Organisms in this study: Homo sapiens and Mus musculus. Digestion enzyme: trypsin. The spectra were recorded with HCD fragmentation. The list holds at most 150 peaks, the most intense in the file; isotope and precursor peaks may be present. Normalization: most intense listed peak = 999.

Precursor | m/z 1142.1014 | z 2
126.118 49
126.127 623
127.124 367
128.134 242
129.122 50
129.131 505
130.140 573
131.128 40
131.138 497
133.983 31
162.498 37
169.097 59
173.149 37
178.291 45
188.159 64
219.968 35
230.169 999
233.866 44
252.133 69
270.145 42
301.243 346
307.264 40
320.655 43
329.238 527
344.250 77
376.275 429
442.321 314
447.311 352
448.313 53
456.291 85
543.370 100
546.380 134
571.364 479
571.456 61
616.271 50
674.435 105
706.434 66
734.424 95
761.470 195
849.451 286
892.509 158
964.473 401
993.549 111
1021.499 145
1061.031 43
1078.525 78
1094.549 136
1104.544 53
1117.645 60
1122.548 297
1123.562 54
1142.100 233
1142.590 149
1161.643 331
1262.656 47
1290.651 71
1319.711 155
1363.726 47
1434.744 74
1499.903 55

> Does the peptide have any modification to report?
The answer is yes: a TMT 6/10/11-plex tag on the N-terminus and a TMT 6/10/11-plex tag on K17.

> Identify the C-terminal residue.
Residue: lysine (K).

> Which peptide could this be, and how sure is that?
(tmt)-VLEYDDGTPATMSQVAK(tmt), almost certain

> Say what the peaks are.
230.169 -> whole tag; 126.127 -> reporter ion; 130.140 -> reporter ion; 329.238 -> b1+; 129.131 -> reporter ion; 131.138 -> reporter ion; 571.364 -> b3+; 376.275 -> y1+; 964.473 -> b6+; 127.124 -> reporter ion; 447.311 -> y2+; 301.243 -> a1+; 1161.643 -> y9+; 442.321 -> b2+; 1122.548 -> b8+; 849.451 -> b5+; 128.134 -> reporter ion; 1142.100 -> prec++; 761.470 -> y5+; 892.509 -> y6+; 1319.711 -> y11+; 1021.499 -> b7+; 1094.549 -> a8+; 546.380 -> y3+; 993.549 -> y7+; 674.435 -> y4+; 543.370 -> a3+; 734.424 -> b4+; 1434.744 -> y12+; 1290.651 -> b10+; 252.133 -> internal TPA-H2O; 706.434 -> a4+; 169.097 -> internal PA; 1104.544 -> b8-H2O+; 448.313 -> y2+ iso1; 616.271 -> internal PATMSQ; 126.118 -> reporter ion; 270.145 -> internal TPA